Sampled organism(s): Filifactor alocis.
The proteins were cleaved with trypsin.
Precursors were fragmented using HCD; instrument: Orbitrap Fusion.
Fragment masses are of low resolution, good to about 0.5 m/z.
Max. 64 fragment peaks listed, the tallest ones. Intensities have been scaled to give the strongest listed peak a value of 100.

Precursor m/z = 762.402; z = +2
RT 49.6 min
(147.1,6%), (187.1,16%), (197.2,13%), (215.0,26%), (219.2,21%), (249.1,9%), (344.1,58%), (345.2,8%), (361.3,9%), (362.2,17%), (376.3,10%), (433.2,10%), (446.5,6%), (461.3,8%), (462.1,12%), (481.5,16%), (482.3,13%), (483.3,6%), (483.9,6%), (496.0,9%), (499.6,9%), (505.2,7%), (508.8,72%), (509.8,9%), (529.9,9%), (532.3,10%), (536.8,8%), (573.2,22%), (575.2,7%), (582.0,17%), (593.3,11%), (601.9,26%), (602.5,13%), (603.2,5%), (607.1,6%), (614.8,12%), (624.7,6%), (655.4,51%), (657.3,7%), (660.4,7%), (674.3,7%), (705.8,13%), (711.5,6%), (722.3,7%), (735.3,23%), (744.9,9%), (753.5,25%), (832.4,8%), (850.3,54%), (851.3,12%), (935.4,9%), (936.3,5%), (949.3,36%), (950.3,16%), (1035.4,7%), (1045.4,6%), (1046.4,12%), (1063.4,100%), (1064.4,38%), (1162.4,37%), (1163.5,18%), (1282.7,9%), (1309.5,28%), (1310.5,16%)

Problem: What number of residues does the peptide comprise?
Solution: 13 residues long.

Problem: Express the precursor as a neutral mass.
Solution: Mass (neutral) 1522.789 Da, computed as (m/z − 1.00728) × 2.

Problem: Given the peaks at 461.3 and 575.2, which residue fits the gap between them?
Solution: Observed difference: 113.9. Matching residue: asparagine (N). Residue mass: 114.0.

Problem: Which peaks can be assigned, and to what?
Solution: 147.1 y1 | 187.1 a2 | 215.0 b2 | 344.1 b3-H2O | 362.2 b3 | 376.3 y3 | 433.2 a4 | 461.3 b4 | 505.2 y4 | 532.3 y9++ | 575.2 b5 | 582.0 y10++ | 655.4 y11++ | 657.3 b6-NH3 | 674.3 b6 | 705.8 y12++ | 735.3 y6 | 753.5 precursor-H2O++ | 832.4 y7-H2O | 850.3 y7 | 851.3 y7 iso1 | 949.3 y8 | 950.3 y8 iso1 | 1045.4 y9-H2O | 1046.4 y9-NH3 | 1063.4 y9 | 1064.4 y9 iso1 | 1162.4 y10 | 1163.5 y10 iso1 | 1309.5 y11 | 1310.5 y11 iso1

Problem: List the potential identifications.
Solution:
#1 LTFVNVDTEETKK (prob. 0.99)